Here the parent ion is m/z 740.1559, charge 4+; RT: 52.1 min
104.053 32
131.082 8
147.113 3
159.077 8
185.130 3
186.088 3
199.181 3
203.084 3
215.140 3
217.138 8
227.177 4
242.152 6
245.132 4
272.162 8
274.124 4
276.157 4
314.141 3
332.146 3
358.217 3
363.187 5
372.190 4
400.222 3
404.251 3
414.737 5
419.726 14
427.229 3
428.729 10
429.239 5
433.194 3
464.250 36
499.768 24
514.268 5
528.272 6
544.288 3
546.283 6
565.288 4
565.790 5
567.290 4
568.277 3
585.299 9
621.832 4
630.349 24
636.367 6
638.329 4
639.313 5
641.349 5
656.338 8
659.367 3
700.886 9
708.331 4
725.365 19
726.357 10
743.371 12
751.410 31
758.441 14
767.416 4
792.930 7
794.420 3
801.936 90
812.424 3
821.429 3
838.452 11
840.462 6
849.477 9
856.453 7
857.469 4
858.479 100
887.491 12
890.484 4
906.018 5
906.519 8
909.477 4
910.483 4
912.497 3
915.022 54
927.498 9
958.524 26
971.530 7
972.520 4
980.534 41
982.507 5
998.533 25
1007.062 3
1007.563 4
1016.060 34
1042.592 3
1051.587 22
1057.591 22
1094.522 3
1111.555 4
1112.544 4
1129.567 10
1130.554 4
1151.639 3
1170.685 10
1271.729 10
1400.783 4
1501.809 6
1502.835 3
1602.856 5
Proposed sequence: SALQNAASIAAMILTTETLVAEKPEKEK [confident, 99%]
Modifications: none
Molecular formula: C128H221N33O44S
Matched intensity: 80%
Peak assignments:
| m/z | ion |
|---|---|
| 104.05 | M immonium |
| 131.08 | a2 |
| 147.11 | y1 |
| 159.08 | b2 |
| 185.13 | int(AL) |
| 186.09 | int(NA) |
| 199.18 | int(IL-CO) |
| 203.08 | int(AM) |
| 215.14 | int(LT) |
| 217.14 | int(MI-CO) |
| 227.18 | int(IL) |
| 242.15 | int(LQ) |
| 245.13 | int(MI) |
| 272.16 | b3 |
| 274.12 | int(AAM) |
| 276.16 | y2 |
| 332.15 | int(TTE) |
| 358.22 | int(MIL) |
| 400.22 | b4 |
| 404.25 | y3 |
| 427.23 | int(ALQN) |
| 433.19 | int(TTET) |
| 514.27 | b5 |
| 567.29 | b6-H2O |
| 568.28 | b6-NH3 |
| 585.30 | b6 |
| 630.35 | y5 |
| 636.37 | y11(2+) |
| 638.33 | b7-H2O |
| 639.31 | b7-NH3 |
| 656.34 | b7 |
| 700.89 | y12(2+) |
| 725.37 | b8-H2O |
| 743.37 | b8 |
| 751.41 | y13(2+) |
| 758.44 | y6 |
| 792.93 | y14-H2O(2+) |
| 801.94 | y14(2+) |
| 838.45 | b9-H2O |
| 849.48 | y15-H2O(2+) |
| 856.45 | b9 |
| 858.48 | y15(2+) |
| 887.49 | y7 |
| 906.02 | y16-H2O(2+) |
| 906.52 | y16-NH3(2+) |
| 909.48 | b10-H2O |
| 910.48 | b10-H2O isotope |
| 915.02 | y16(2+) |
| 927.50 | b10 |
| 958.52 | y8 |
| 971.53 | y17-H2O(2+) |
| 980.53 | y17(2+) |
| 998.53 | b11 |
| 1007.06 | y18-H2O(2+) |
| 1007.56 | y18-H2O(2+) isotope |
| 1016.06 | y18(2+) |
| 1051.59 | y19(2+) |
| 1057.59 | y9 |
| 1111.56 | b12-H2O |
| 1112.54 | b12-NH3 |
| 1129.57 | b12 |
| 1151.64 | y21(2+) |
| 1170.69 | y10 |
| 1271.73 | y11 |
| 1400.78 | y12 |
| 1501.81 | y13 |
| 1602.86 | y14 |

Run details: Species sampled: Desulfofundulus sp. TPOSR. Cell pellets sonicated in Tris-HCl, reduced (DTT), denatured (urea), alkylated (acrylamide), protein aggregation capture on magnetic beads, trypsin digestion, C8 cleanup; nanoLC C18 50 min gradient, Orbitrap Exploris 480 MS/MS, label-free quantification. Conditions of this sample: strain: TPOSR (DSM 110707); genome: GCF_011393055.1; material: cells; treatment: lactate (20 mM) as electron donor; time: mid-exponential phase. Peptides were produced with trypsin as the protease. Acquired on Orbitrap Exploris 480 with HCD.